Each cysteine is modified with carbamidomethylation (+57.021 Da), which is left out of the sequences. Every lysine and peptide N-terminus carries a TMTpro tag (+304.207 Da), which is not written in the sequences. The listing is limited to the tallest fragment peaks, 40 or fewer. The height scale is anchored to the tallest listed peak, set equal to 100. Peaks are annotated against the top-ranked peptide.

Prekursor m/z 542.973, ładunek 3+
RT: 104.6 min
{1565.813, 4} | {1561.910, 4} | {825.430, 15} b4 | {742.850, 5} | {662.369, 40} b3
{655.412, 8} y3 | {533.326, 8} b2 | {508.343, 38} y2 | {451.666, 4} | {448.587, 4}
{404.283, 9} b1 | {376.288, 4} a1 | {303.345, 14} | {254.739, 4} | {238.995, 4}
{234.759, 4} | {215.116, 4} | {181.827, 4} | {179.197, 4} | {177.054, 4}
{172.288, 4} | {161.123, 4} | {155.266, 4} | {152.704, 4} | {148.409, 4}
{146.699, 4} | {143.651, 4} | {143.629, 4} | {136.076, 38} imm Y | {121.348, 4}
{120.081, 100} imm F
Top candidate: VEEYFFGK
Posterior probability: 99%
Mods: only the fixed ones; Elemental formula: C66[13C]14H117N11[15N]4O20; Theoretical neutral mass: 1625.8950 Da; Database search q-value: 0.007; Species: Rattus norvegicus

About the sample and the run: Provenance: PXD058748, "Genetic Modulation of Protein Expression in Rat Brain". Biological source: Rattus norvegicus. Recorded for this sample: material: whole brain. For digestion, trypsin was used. Precursors were fragmented using HCD; instrument: Orbitrap Fusion.